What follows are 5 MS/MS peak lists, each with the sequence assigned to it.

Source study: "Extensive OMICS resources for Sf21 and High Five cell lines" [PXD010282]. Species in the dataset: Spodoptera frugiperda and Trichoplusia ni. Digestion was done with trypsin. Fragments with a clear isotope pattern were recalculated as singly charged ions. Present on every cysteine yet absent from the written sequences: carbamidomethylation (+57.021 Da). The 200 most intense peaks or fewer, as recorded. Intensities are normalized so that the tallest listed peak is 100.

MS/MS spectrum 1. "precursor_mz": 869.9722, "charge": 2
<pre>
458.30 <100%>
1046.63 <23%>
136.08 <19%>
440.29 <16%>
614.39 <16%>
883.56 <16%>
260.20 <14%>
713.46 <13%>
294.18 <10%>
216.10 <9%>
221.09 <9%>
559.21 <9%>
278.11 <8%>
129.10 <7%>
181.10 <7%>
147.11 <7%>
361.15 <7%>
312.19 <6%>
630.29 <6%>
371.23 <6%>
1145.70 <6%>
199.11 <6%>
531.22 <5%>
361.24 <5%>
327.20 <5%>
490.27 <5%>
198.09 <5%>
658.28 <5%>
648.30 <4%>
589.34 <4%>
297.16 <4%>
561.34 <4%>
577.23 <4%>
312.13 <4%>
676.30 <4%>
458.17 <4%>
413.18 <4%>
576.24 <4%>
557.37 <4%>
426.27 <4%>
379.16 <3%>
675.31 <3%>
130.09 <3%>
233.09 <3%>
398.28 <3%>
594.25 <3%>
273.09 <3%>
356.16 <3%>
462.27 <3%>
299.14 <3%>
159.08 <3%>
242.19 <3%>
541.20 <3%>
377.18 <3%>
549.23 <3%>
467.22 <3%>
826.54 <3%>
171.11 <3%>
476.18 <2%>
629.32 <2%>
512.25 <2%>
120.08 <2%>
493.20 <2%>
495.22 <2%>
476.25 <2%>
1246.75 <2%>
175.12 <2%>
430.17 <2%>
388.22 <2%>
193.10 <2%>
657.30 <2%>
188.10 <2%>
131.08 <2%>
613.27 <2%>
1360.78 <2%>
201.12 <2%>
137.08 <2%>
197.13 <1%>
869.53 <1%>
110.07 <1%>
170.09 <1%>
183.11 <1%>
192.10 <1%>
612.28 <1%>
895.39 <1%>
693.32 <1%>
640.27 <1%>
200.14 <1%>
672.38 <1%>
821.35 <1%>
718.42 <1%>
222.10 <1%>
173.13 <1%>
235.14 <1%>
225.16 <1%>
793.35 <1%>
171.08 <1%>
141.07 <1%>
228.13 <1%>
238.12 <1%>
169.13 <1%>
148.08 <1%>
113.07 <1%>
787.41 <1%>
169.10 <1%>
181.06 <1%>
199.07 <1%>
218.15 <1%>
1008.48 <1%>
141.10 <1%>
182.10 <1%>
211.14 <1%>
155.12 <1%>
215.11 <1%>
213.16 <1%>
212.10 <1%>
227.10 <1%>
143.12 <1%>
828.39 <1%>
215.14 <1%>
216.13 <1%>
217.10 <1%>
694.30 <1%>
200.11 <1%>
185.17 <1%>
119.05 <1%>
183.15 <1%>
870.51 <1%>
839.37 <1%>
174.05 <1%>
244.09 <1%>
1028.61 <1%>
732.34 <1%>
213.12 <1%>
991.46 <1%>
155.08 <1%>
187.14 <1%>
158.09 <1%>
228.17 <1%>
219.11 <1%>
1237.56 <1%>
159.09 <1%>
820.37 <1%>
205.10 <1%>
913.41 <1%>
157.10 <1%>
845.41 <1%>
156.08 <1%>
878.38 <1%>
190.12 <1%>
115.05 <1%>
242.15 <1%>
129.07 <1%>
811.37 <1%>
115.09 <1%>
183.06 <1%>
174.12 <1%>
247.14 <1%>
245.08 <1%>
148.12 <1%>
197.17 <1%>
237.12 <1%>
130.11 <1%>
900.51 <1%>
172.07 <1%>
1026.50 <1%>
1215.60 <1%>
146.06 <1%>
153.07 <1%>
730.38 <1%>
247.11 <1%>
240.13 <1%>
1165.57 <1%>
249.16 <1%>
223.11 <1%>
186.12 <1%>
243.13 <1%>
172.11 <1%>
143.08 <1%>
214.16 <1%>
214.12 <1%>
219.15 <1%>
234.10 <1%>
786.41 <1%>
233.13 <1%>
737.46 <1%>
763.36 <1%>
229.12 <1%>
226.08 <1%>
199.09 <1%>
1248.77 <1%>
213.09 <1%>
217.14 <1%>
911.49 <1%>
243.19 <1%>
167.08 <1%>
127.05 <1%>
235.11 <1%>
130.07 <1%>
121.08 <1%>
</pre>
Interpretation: YGGTNTVYGIVGVPTLK (99%)
PTMs: none
Elemental formula: C80H127N19O24
Bonds covered: 15 of 16
Ions assigned:
m/z 115.05: internal GG
m/z 129.10: y1-H2O
m/z 130.09: y1-NH3
m/z 130.11: y1-H2O isotope
m/z 131.08: internal GT-CO
m/z 136.08: immonium Y
m/z 137.08: immonium Y isotope
m/z 141.07: internal GT-H2O
m/z 143.12: internal GI-CO
m/z 147.11: y1
m/z 148.12: y1 isotope
m/z 157.10: internal VG
m/z 159.08: internal GT
m/z 169.13: internal VP-CO
m/z 171.11: internal GI
m/z 173.13: internal TV-CO
m/z 181.10: internal PT-H2O
m/z 182.10: internal PT-H2O isotope
m/z 183.11: internal TV-H2O
m/z 185.17: internal IV-CO
m/z 187.14: internal TL-CO
m/z 188.10: internal TN-CO
m/z 193.10: a2
m/z 197.13: internal VP
m/z 198.09: internal TN-H2O
m/z 199.09: internal TN-H2O isotope
m/z 199.11: internal PT
m/z 200.11: internal PT isotope
m/z 201.12: internal TV
m/z 213.16: internal IV
m/z 215.14: internal TL
m/z 216.10: internal TN
m/z 217.10: internal TN isotope
m/z 221.09: b2
m/z 222.10: b2 isotope
m/z 242.19: y2-H2O
m/z 243.19: y2-H2O isotope
m/z 260.20: y2
m/z 278.11: b3
m/z 294.18: internal PTL-H2O
m/z 312.19: internal PTL
m/z 327.20: internal GIVG
m/z 361.15: b4-H2O
m/z 361.24: y3
m/z 379.16: b4
m/z 440.29: y4-H2O
m/z 458.30: y4
m/z 476.18: b5-NH3
m/z 493.20: b5
m/z 557.37: y5
m/z 576.24: b6-H2O
m/z 577.23: b6-NH3
m/z 594.25: b6
m/z 614.39: y6
m/z 672.38: y13-NH3 2+
m/z 675.31: b7-H2O
m/z 676.30: b7-NH3
m/z 693.32: b7
m/z 713.46: y7
m/z 826.54: y8
m/z 883.56: y9
m/z 913.41: b9
m/z 1008.48: b10-H2O
m/z 1026.50: b10
m/z 1028.61: y10-H2O
m/z 1046.63: y10
m/z 1145.70: y11
m/z 1246.75: y12
m/z 1360.78: y13

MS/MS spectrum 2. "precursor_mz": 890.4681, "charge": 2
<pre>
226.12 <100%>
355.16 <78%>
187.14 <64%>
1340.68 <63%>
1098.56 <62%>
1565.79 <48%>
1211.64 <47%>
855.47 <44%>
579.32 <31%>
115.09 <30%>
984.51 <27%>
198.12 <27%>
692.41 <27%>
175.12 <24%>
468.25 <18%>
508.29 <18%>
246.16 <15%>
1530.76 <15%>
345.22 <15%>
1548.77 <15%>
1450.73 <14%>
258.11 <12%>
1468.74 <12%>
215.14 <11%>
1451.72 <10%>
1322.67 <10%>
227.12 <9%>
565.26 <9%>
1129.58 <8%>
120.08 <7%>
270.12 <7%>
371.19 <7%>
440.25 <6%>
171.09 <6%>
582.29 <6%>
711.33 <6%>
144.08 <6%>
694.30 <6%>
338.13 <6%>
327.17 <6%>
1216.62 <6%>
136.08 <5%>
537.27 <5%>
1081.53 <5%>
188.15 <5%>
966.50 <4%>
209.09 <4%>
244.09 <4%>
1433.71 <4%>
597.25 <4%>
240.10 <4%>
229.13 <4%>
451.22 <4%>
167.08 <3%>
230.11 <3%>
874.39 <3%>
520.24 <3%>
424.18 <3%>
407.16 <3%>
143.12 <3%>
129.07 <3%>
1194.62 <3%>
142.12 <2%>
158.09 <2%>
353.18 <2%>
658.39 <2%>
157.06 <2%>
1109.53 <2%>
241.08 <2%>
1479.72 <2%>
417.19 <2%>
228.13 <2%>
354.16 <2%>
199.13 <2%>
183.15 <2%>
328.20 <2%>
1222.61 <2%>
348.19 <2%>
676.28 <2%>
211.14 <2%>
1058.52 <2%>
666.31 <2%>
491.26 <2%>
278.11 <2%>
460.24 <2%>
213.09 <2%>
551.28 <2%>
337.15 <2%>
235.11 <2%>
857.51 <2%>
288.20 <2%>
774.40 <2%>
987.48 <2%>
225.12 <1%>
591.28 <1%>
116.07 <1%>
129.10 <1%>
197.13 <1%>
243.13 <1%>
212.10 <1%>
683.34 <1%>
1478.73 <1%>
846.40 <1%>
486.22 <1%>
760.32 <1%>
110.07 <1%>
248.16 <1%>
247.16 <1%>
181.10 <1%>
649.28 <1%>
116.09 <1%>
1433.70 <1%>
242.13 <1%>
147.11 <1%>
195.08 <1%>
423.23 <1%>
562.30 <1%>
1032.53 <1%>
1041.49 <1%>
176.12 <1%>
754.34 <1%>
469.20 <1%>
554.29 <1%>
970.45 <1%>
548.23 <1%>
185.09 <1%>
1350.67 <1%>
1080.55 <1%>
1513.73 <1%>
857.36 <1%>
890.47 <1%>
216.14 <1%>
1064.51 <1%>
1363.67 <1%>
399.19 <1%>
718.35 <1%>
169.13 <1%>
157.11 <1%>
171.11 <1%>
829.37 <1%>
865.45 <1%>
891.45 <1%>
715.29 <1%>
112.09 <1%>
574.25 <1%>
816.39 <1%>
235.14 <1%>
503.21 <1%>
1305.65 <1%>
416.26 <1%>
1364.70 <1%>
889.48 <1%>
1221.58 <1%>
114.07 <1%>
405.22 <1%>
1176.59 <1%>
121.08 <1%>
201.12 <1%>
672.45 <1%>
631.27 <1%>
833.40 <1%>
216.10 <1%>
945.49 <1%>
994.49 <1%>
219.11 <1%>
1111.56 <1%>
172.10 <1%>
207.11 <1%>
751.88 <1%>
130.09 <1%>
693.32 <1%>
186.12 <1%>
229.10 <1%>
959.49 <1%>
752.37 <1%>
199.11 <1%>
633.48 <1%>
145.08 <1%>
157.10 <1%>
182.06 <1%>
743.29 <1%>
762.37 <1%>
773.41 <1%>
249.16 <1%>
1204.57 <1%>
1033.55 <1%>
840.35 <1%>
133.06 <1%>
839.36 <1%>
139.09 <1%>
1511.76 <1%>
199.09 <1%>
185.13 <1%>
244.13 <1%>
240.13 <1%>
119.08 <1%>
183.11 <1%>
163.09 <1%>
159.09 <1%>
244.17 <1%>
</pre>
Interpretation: TIPQELNEYLAYVAR (99%)
PTMs: none
Elemental formula: C81H126N20O25
Bonds covered: 13 of 14
Ions assigned:
m/z 112.09: immonium R-NH3
m/z 136.08: immonium Y
m/z 143.12: internal VA-CO
m/z 157.11: y1-H2O
m/z 158.09: y1-NH3
m/z 171.11: internal VA
m/z 175.12: y1
m/z 176.12: y1 isotope
m/z 183.15: internal IP-CO
m/z 185.13: internal LA
m/z 187.14: a2
m/z 188.15: a2 isotope
m/z 197.13: b2-H2O
m/z 198.12: internal PQ-CO
m/z 199.13: internal PQ-CO isotope
m/z 207.11: internal AY-CO
m/z 211.14: internal IP
m/z 215.14: b2
m/z 216.10: internal NE-CO
m/z 216.14: b2 isotope
m/z 225.12: internal EL-H2O
m/z 226.12: internal PQ
m/z 227.12: internal PQ isotope
m/z 228.13: internal LN
m/z 229.13: y2-NH3
m/z 230.11: internal QE-CO
m/z 235.11: internal AY
m/z 240.10: internal QE-H2O
m/z 243.13: internal EL
m/z 244.09: internal NE
m/z 246.16: y2
m/z 247.16: y2 isotope
m/z 258.11: internal QE
m/z 328.20: y3-NH3
m/z 337.15: internal PQE-H2O
m/z 345.22: y3
m/z 348.19: internal YLA
m/z 353.18: internal QEL-H2O
m/z 355.16: internal PQE
m/z 371.19: internal QEL
m/z 407.16: internal NEY
m/z 440.25: b4
m/z 468.25: internal IPQE
m/z 486.22: internal ELNE
m/z 491.26: y4-NH3
m/z 508.29: y4
m/z 520.24: internal LNEY
m/z 551.28: b5-H2O
m/z 562.30: y5-NH3
m/z 579.32: y5
m/z 582.29: internal PQELN
m/z 692.41: y6
m/z 711.33: internal PQELNE
m/z 774.40: y13-H2O 2+
m/z 855.47: y7
m/z 890.47: prec 2+
m/z 966.50: y8-H2O
m/z 984.51: y8
m/z 1080.55: y9-H2O
m/z 1081.53: y9-NH3
m/z 1098.56: y9
m/z 1194.62: y10-NH3
m/z 1211.64: y10
m/z 1322.67: y11-H2O
m/z 1340.68: y11
m/z 1450.73: y12-H2O
m/z 1451.72: y12-NH3
m/z 1468.74: y12
m/z 1548.77: y13-NH3
m/z 1565.79: y13

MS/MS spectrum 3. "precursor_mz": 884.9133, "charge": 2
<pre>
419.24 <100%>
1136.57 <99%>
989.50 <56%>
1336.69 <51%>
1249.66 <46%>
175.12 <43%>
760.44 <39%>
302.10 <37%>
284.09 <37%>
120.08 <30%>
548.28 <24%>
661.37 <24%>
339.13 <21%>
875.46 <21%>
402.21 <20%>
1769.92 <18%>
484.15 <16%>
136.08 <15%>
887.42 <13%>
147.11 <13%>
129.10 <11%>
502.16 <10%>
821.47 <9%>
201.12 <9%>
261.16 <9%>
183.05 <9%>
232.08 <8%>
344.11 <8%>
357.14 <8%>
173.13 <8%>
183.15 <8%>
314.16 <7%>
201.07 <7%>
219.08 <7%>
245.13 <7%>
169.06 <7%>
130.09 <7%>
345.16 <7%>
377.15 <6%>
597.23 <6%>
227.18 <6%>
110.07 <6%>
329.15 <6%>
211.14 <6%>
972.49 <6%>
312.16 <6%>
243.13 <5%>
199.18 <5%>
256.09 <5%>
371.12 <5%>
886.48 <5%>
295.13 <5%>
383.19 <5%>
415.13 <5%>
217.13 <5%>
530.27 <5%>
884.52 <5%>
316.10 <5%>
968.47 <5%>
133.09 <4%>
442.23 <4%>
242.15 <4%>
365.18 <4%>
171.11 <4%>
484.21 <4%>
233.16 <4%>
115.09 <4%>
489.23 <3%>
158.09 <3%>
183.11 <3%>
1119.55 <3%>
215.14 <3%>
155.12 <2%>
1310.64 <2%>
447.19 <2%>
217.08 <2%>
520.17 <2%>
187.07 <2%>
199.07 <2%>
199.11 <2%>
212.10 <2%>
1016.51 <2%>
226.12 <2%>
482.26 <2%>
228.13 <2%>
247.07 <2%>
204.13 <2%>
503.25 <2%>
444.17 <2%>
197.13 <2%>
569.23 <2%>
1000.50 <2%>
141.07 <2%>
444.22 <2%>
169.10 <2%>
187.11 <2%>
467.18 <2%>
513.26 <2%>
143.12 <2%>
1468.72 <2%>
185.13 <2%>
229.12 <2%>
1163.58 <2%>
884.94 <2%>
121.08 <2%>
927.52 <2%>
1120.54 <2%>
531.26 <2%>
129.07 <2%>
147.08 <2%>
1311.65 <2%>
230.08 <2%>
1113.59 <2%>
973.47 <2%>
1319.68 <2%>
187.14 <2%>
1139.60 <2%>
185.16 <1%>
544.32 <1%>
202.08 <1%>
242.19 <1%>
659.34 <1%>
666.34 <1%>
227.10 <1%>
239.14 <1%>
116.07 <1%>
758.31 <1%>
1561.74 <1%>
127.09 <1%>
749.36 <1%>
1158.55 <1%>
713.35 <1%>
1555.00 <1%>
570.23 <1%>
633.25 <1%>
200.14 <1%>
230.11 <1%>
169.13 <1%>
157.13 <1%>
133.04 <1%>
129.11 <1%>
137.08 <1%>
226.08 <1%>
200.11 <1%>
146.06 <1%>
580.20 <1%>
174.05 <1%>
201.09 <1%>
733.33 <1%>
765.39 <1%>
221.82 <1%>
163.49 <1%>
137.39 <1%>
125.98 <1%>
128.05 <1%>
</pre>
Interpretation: EGDMSLFNDVLEPFR (99%)
PTMs: none
Elemental formula: C78H117N19O26S
Bonds covered: 12 of 14
Ions assigned:
m/z 120.08: immonium F
m/z 121.08: immonium F isotope
m/z 158.09: y1-NH3
m/z 169.06: b2-H2O
m/z 173.13: internal SL-CO
m/z 175.12: y1
m/z 183.11: internal SL-H2O
m/z 187.07: b2
m/z 199.11: internal EP-CO
m/z 201.07: internal MS-H2O
m/z 201.12: internal SL
m/z 202.08: internal ND-CO
m/z 215.14: internal LE-CO
m/z 217.13: internal PF-CO
m/z 219.08: internal MS
m/z 227.10: internal EP
m/z 230.08: internal ND
m/z 233.16: internal LF-CO
m/z 243.13: internal LE
m/z 245.13: internal PF
m/z 247.07: internal DM
m/z 261.16: internal LF
m/z 284.09: b3-H2O
m/z 302.10: b3
m/z 329.15: internal NDV
m/z 377.15: internal FND
m/z 402.21: y3-NH3
m/z 415.13: b4-H2O
m/z 419.24: y3
m/z 442.23: internal NDVL
m/z 447.19: internal DMSL
m/z 502.16: b5-H2O
m/z 520.17: b5
m/z 530.27: y4-H2O
m/z 548.28: y4
m/z 633.25: b6
m/z 661.37: y5
m/z 760.44: y6
m/z 875.46: y7
m/z 989.50: y8
m/z 1119.55: y9-NH3
m/z 1136.57: y9
m/z 1249.66: y10
m/z 1336.69: y11

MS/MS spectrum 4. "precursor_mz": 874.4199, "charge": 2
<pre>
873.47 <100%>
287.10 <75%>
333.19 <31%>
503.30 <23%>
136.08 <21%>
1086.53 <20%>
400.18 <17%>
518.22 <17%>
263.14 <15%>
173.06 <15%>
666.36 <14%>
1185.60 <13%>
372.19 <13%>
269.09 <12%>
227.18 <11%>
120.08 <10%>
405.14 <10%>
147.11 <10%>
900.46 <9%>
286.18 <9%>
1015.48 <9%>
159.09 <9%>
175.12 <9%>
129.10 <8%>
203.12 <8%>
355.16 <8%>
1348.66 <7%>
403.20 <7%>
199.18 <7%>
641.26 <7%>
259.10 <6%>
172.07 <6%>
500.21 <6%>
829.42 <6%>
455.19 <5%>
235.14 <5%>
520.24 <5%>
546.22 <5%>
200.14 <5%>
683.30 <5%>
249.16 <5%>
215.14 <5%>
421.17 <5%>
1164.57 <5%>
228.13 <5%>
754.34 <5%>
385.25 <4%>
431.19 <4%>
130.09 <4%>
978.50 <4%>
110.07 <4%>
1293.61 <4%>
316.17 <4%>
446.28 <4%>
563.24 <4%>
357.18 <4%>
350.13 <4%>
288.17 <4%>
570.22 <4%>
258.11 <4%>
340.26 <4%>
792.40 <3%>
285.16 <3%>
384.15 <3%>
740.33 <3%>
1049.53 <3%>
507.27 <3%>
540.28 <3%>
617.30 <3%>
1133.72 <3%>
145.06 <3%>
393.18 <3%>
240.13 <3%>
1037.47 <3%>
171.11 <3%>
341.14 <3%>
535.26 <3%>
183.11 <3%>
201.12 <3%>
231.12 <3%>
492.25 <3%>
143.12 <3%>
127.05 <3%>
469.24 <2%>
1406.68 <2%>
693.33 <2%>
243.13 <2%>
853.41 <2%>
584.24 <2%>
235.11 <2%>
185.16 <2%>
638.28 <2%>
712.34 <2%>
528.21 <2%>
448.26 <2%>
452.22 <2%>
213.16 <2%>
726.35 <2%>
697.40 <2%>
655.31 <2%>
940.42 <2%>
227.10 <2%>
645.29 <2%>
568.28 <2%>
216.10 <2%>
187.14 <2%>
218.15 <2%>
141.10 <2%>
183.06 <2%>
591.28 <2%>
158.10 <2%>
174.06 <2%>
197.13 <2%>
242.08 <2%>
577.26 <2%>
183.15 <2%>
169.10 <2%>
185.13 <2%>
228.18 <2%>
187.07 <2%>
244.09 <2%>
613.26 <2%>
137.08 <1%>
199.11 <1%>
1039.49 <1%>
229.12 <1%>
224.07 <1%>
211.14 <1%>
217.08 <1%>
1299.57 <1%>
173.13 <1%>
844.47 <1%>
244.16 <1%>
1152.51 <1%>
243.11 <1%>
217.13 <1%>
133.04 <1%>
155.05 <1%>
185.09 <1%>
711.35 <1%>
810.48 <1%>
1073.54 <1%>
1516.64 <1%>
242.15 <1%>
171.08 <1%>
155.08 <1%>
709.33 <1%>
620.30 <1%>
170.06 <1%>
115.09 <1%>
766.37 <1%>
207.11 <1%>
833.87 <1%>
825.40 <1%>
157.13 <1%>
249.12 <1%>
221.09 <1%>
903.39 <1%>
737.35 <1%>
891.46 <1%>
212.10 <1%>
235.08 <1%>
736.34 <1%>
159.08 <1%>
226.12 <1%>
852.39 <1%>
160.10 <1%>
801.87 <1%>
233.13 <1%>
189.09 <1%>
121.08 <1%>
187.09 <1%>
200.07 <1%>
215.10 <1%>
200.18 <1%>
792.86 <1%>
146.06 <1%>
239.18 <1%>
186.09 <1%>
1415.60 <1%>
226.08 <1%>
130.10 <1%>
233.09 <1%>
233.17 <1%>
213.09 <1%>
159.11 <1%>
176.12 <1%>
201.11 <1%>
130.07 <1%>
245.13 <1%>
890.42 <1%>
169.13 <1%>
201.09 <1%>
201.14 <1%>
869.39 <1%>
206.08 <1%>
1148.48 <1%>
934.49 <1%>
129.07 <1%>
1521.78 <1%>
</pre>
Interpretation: DGNLYVADAYYGIWK (99%)
PTMs: none
Elemental formula: C83H114N18O24
Bonds covered: 13 of 14
Ions assigned:
m/z 129.10: y1-H2O
m/z 130.09: y1-NH3
m/z 136.08: immonium Y
m/z 137.08: immonium Y isotope
m/z 143.12: internal VA-CO
m/z 145.06: a2
m/z 147.11: y1
m/z 155.05: b2-H2O
m/z 159.08: internal AD-CO
m/z 159.09: immonium W
m/z 160.10: immonium W isotope
m/z 171.11: internal VA
m/z 172.07: internal GN
m/z 173.06: b2
m/z 174.06: b2 isotope
m/z 187.07: internal AD
m/z 200.14: internal NL-CO
m/z 207.11: internal AY-CO
m/z 221.09: internal YG
m/z 228.13: internal NL
m/z 235.11: internal AY
m/z 235.14: internal YV-CO
m/z 258.11: internal ADA
m/z 259.10: a3
m/z 263.14: internal YV
m/z 269.09: b3-H2O
m/z 285.16: internal GNL
m/z 287.10: b3
m/z 316.17: y2-NH3
m/z 333.19: y2
m/z 350.13: internal DAY
m/z 357.18: internal VADA
m/z 372.19: a4
m/z 384.15: internal YYG
m/z 400.18: b4
m/z 421.17: internal ADAY
m/z 446.28: y3
m/z 455.19: internal AYYG
m/z 503.30: y4
m/z 535.26: y9-NH3 2+
m/z 546.22: b5-NH3
m/z 563.24: b5
m/z 645.29: b6-NH3
m/z 666.36: y5
m/z 829.42: y6
m/z 900.46: y7
m/z 1015.48: y8
m/z 1086.53: y9
m/z 1185.60: y10
m/z 1348.66: y11

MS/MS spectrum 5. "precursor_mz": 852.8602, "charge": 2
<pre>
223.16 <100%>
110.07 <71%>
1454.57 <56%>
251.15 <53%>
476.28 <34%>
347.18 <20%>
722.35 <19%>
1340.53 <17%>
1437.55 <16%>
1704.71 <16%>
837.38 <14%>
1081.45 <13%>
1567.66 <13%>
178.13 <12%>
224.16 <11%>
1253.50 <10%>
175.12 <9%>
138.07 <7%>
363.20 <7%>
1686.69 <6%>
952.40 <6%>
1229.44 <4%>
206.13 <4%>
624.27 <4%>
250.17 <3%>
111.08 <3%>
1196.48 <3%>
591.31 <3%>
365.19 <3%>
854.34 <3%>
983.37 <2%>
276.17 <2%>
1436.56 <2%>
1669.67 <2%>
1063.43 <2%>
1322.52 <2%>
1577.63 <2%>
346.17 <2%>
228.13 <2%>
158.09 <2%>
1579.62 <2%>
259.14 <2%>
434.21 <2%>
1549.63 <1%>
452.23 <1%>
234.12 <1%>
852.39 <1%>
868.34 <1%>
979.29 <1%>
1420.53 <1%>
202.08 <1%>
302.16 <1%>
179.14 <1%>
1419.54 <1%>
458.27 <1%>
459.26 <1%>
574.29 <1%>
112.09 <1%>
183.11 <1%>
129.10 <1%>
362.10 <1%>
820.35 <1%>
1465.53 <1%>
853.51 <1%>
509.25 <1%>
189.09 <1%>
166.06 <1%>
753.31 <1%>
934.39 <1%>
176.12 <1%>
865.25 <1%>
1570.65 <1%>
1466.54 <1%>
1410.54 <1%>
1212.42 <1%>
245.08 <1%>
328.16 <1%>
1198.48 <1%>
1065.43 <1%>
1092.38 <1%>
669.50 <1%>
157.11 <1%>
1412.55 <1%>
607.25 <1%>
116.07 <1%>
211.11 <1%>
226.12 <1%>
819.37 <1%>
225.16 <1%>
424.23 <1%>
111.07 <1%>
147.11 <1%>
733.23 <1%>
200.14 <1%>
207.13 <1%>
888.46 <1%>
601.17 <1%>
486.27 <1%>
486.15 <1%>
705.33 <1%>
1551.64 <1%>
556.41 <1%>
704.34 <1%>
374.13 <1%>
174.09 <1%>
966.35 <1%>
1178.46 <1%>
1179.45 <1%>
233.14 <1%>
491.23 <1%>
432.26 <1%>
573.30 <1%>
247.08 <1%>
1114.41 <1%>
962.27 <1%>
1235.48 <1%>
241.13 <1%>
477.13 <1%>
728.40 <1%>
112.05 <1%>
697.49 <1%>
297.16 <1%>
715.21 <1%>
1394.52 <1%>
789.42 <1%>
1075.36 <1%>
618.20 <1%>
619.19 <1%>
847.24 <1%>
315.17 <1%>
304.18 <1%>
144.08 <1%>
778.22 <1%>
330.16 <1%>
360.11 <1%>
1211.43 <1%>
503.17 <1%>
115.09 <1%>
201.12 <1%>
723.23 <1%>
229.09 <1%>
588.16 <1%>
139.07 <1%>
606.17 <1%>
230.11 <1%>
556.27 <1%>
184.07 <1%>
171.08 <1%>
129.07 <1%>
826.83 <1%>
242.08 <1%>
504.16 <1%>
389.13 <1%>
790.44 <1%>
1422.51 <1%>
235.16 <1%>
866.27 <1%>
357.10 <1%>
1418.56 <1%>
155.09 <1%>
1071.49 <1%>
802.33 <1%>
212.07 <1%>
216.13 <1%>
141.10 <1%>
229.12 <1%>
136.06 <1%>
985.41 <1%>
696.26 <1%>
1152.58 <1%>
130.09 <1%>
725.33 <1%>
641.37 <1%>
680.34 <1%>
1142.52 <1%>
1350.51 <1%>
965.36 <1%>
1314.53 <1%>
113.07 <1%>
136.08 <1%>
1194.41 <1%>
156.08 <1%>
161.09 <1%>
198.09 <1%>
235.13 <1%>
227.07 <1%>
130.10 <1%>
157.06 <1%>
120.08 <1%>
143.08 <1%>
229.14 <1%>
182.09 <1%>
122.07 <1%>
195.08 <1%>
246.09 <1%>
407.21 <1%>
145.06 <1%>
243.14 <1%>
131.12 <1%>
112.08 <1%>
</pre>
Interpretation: HINSGDEDDMDISTR (99%)
PTMs: none
Elemental formula: C66H105N21O30S
Bonds covered: 14 of 14
Ions assigned:
m/z 110.07: immonium H
m/z 111.08: immonium H isotope
m/z 112.09: immonium R-NH3
m/z 145.06: internal SG
m/z 157.11: y1-H2O
m/z 158.09: y1-NH3
m/z 161.09: internal ST-CO
m/z 171.08: internal ST-H2O
m/z 174.09: internal NS-CO
m/z 175.12: y1
m/z 176.12: y1 isotope
m/z 183.11: internal IS-H2O
m/z 184.07: internal NS-H2O
m/z 189.09: internal ST
m/z 200.14: internal IN-CO
m/z 201.12: internal IS
m/z 202.08: internal NS
m/z 223.16: a2
m/z 224.16: a2 isotope
m/z 225.16: a2 2nd isotope
m/z 227.07: internal DE-H2O
m/z 228.13: internal IN
m/z 229.12: internal DI
m/z 229.14: internal IN isotope
m/z 233.14: b2-H2O
m/z 245.08: internal DE
m/z 247.08: internal DM
m/z 251.15: b2
m/z 259.14: y2-NH3
m/z 276.17: y2
m/z 297.16: internal INS-H2O
m/z 315.17: internal INS
m/z 346.17: y3-NH3
m/z 347.18: b3-H2O
m/z 360.11: internal DED
m/z 362.10: internal DDM
m/z 363.20: y3
m/z 365.19: b3
m/z 374.13: internal NSGD
m/z 389.13: internal SGDE
m/z 424.23: a4
m/z 434.21: b4-H2O
m/z 452.23: b4
m/z 458.27: y4-H2O
m/z 459.26: y4-NH3
m/z 476.28: y4
m/z 477.13: internal DDMD
m/z 491.23: b5-H2O
m/z 509.25: b5
m/z 573.30: y5-H2O
m/z 574.29: y5-NH3
m/z 591.31: y5
m/z 607.25: b6-NH3
m/z 624.27: b6
m/z 704.34: y6-H2O
m/z 705.33: y6-NH3
m/z 722.35: y6
m/z 753.31: b7
m/z 819.37: y7-H2O
m/z 820.35: y7-NH3
m/z 837.38: y7
m/z 868.34: b8
m/z 934.39: y8-H2O
m/z 952.40: y8
m/z 965.36: b9-H2O
m/z 966.35: b9-NH3
m/z 983.37: b9
m/z 1063.43: y9-H2O
m/z 1081.45: y9
m/z 1114.41: b10
m/z 1178.46: y10-H2O
m/z 1179.45: y10-NH3
m/z 1196.48: y10
m/z 1211.43: b11-H2O
m/z 1212.42: b11-NH3
m/z 1229.44: b11
m/z 1235.48: y11-H2O
m/z 1253.50: y11
m/z 1322.52: y12-H2O
m/z 1340.53: y12
m/z 1436.56: y13-H2O
m/z 1437.55: y13-NH3
m/z 1454.57: y13
m/z 1567.66: y14
m/z 1704.71: prec